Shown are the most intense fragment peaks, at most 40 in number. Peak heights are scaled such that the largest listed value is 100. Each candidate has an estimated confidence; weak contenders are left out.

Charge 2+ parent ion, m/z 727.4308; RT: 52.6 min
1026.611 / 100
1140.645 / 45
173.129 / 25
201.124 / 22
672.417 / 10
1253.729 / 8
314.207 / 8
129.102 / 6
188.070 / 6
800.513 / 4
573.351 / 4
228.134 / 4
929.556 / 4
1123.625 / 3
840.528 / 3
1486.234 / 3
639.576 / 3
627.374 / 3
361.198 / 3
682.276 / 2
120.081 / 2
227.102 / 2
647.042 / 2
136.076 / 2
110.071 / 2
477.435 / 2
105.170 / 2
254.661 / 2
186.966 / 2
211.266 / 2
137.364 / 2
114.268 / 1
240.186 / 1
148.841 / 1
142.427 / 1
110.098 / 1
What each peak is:
* 361.198 = y2 +RW
* 573.351 = y4 +VI
* 672.417 = y5 +V
* 800.513 = y6 +K
* 929.556 = y7 +E
* 1026.611 = y8 +P
* 1140.645 = y9 +N
* 1253.729 = y10 +I
* 627.374 = y10++
* 201.124 = b2 +TV
* 314.207 = b3 +I
* 1123.625 = y9-NH3
* 173.129 = a2
* 227.102 = internal-PE
* 228.134 = internal-IN
Possible identities:
1. TVINPEKVVIRW: 0.99
Chemical formula: C68H112N18O17
Calculated monoisotopic mass: 1452.8453 Da
Precursor mass error: +1.2 ppm
Matched intensity: 83%
Cleavages seen: 8 of 11

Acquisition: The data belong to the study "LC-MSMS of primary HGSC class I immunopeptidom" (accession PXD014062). The sample was obtained from Homo sapiens. Sample details: material: ovarian tumor tissue; clinical group: high-grade serous ovarian carcinoma; extract: MHC class I immunoprecipitated peptides (W6/32). Was there a digestion step? No, the peptides were measured without protease treatment. The mass spectrometer used for acquisition was Q Exactive HF.